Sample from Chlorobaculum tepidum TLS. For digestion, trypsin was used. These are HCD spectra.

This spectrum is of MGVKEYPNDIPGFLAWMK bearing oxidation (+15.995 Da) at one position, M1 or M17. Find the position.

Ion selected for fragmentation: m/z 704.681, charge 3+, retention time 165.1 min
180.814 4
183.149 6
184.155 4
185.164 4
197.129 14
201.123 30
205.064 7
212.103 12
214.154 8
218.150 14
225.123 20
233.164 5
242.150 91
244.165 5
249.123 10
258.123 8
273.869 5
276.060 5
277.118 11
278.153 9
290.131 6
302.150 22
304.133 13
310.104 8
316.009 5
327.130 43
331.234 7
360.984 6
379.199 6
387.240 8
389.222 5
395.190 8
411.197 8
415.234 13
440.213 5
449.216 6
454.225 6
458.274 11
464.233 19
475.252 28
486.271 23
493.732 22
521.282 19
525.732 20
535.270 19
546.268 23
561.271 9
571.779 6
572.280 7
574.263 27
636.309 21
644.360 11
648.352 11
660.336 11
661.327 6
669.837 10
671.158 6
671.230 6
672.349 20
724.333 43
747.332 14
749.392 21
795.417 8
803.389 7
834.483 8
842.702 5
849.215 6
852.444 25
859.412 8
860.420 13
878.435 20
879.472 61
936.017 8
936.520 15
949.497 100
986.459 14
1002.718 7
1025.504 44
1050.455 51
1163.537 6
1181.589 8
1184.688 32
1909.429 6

The observation of b6+ at 724.333, y8+ at 949.497 and b9+ at 1050.455 is consistent with M1 and inconsistent with M17. The site of modification is M1; the peptide is M[Oxidation]GVKEYPNDIPGFLAWMK.

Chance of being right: 99%
Fragment matches: 949.497 y8+ | 1050.455 b9+ | 724.333 b6+ | 327.130 PND internal | 475.252 y8++ | 852.444 y7+ | 486.271 PGFLA internal | 302.150 PGF internal | 672.349 PGFLAW internal | 525.732 b9++ | 464.233 y3+ | 535.270 y4+ | 986.459 b9-CH4SO+ | 415.234 IPGF internal | 304.133 b3+ | 660.336 b6-CH4SO+ | 648.352 y5+ | 278.153 y2+ | 561.271 b5+ | 795.417 y6+ | 411.197 b7++ | 205.064 b2+ | 1163.537 b10+ | 440.213 PNDI internal